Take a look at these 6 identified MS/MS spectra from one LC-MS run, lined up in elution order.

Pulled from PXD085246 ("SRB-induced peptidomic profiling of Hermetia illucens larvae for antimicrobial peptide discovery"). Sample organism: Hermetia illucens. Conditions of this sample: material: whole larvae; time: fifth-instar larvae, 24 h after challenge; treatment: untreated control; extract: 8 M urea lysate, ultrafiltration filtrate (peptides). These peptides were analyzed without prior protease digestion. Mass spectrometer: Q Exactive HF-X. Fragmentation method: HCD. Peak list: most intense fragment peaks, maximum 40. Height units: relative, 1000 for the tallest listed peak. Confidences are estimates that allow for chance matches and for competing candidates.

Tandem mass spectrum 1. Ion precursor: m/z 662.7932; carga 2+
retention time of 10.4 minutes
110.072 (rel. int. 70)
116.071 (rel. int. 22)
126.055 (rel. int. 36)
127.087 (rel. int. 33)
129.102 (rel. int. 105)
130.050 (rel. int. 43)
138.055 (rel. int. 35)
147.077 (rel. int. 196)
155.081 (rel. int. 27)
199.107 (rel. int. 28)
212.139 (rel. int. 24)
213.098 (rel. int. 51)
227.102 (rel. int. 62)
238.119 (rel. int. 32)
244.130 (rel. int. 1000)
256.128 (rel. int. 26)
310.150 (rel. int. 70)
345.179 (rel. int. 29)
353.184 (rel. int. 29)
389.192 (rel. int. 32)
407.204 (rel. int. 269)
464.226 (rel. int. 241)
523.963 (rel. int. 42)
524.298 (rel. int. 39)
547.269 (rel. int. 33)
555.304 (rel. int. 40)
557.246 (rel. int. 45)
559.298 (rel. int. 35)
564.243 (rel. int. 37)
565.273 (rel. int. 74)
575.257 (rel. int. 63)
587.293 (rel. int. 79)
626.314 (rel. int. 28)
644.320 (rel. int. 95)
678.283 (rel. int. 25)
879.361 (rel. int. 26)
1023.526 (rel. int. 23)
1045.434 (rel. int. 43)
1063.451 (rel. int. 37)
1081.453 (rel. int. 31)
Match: DPVDHNSNTTPQ (highly likely)
Mass error: +2.1 ppm; Share of listed intensity explained: 49%
Explained peaks:
244.130	y2
147.077	y1
110.072	immonium H
227.102	y2-17
130.050	y1-17
1063.451	b10-18
564.243	b5
1081.453	b10
345.179	y3
199.107	internal TP
879.361	b8
678.283	b6

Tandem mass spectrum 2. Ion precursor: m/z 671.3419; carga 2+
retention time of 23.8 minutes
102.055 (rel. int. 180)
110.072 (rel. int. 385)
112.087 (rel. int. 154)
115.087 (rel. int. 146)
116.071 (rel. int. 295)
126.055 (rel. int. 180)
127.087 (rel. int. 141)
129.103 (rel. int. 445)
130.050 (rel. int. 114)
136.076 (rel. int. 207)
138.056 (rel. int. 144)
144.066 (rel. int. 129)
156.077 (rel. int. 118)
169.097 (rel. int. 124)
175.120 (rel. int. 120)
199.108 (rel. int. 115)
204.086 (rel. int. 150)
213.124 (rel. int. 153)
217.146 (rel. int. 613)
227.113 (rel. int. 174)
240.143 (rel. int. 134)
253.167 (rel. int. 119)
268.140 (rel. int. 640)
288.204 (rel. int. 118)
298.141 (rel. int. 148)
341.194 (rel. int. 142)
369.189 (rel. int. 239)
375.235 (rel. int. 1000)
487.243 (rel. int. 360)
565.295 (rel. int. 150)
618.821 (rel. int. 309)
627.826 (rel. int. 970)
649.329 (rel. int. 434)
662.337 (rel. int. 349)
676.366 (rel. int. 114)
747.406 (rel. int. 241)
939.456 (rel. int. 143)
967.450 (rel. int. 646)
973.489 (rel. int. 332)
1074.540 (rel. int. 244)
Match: (pyro)-QRTPEATAEIRS (highly likely)
Mass error: +0.6 ppm; Share of listed intensity explained: 47%
Explained peaks:
375.235	y3
967.450	b9
268.140	b2
662.337	precursor-18^2+
973.489	y9
618.821	b11^2+
1074.540	y10
747.406	y7
369.189	b3
102.055	immonium E
112.087	immonium R-17
298.141	internal PEA
939.456	a9
341.194	a3
240.143	a2
199.108	internal TP
676.366	y6

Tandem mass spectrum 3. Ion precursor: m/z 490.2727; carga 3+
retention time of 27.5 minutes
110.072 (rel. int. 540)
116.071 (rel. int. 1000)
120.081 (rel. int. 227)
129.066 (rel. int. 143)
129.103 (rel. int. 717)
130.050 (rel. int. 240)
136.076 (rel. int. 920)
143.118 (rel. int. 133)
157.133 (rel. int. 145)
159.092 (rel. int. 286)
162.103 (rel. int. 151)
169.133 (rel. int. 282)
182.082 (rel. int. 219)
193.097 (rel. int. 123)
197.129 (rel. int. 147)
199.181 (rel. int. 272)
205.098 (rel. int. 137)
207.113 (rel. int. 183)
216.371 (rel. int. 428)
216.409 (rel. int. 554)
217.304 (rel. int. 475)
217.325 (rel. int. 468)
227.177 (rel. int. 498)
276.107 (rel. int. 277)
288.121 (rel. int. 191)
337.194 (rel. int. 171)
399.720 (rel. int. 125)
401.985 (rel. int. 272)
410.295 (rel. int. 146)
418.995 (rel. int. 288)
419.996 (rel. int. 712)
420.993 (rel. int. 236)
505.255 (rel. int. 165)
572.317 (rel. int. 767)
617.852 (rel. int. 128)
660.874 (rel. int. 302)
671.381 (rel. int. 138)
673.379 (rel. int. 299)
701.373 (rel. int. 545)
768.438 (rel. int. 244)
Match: AYNRPVPVSVNRP (almost certain)
Mass error: +1.1 ppm; Share of listed intensity explained: 34%
Explained peaks:
116.071	y1
136.076	immonium Y
572.317	y5
701.373	b6
673.379	a6
768.438	y7
207.113	a2
505.255	b4
671.381	y6
617.852	y11^2+
399.720	b7^2+

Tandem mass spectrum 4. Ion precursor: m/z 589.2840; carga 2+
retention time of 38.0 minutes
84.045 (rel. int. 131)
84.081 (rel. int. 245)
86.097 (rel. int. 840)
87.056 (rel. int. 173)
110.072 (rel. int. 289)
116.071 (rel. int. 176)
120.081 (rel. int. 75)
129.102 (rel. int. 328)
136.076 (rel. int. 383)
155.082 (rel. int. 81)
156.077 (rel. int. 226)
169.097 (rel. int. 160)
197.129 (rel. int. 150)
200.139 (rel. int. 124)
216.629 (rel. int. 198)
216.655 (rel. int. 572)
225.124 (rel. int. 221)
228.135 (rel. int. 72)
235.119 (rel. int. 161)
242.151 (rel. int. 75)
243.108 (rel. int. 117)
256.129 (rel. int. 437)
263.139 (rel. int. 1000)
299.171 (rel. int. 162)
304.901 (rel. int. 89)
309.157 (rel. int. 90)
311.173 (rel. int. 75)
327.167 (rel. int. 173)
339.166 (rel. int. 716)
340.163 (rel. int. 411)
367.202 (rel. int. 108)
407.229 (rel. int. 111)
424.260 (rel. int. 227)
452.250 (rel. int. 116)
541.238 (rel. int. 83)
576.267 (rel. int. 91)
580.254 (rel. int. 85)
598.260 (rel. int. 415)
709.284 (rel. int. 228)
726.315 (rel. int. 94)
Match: (pyro)-QLNIQGGGSPHS (almost certain)
Mass error: +0.9 ppm; Share of listed intensity explained: 50%
Explained peaks:
86.097	immonium L/I
339.166	b3
598.260	y7
340.163	y3
110.072	immonium H
709.284	y8-17
225.124	b2
87.056	immonium N
299.171	internal IQG
235.119	internal PH
197.129	a2
84.045	a1
200.139	internal LN-28
243.108	y2
452.250	b4
726.315	y8
580.254	y7-18
541.238	y6
311.173	a3
242.151	internal IQ
228.135	internal LN

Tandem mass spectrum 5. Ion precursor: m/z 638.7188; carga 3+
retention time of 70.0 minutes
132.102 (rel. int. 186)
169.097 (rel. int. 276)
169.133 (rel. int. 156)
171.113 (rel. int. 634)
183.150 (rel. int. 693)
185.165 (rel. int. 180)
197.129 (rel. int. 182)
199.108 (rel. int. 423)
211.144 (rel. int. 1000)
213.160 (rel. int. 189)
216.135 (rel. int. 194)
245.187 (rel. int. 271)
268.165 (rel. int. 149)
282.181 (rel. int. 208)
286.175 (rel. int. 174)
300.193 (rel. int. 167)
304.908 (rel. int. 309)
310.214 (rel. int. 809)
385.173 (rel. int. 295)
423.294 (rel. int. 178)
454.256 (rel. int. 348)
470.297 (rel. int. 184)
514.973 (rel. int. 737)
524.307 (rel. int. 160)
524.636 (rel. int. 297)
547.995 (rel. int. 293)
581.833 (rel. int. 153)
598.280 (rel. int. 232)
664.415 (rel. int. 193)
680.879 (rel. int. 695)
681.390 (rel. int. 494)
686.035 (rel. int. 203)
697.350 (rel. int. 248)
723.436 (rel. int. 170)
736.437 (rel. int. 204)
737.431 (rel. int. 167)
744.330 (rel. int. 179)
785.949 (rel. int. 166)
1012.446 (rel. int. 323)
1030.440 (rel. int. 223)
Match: PTGEVNVSKVIVHPLVLL (highly likely)
Mass error: -0.2 ppm; Share of listed intensity explained: 34%
Explained peaks:
310.214	internal PLV
680.879	b13^2+
171.113	a2
199.108	b2
385.173	b4
245.187	y2
697.350	b7
598.280	b6
132.102	y1
423.294	internal PLVL
785.949	b15^2+

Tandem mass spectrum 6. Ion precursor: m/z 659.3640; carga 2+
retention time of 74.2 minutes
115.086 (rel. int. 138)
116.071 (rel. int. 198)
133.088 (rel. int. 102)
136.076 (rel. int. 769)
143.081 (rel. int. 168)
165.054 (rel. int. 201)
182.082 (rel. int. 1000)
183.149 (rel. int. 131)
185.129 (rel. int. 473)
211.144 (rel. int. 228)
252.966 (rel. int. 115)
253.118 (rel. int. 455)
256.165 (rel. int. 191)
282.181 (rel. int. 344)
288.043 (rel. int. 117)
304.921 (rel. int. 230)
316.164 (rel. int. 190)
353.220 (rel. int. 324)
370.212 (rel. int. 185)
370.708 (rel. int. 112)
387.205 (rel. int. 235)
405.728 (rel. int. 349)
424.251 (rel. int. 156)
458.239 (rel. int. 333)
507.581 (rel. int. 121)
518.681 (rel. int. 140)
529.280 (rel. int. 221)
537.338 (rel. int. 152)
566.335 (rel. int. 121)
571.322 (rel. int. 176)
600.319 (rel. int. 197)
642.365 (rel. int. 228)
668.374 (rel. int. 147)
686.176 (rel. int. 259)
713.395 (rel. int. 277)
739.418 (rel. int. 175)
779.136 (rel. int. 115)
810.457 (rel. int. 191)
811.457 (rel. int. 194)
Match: IAAPFAAAPLAAAY (almost certain)
Mass error: +0.4 ppm; Share of listed intensity explained: 64%
Explained peaks:
182.082	y1
136.076	immonium Y
185.129	b2
253.118	y2
282.181	internal APL
458.239	internal PFAAA
353.220	b4
713.395	b8
387.205	internal AAPF
211.144	internal PL
642.365	b7
811.457	b9 13C
256.165	b3
810.457	b9
316.164	internal APF
571.322	b6
143.081	internal AA
115.086	internal AA-28
183.149	internal PL-28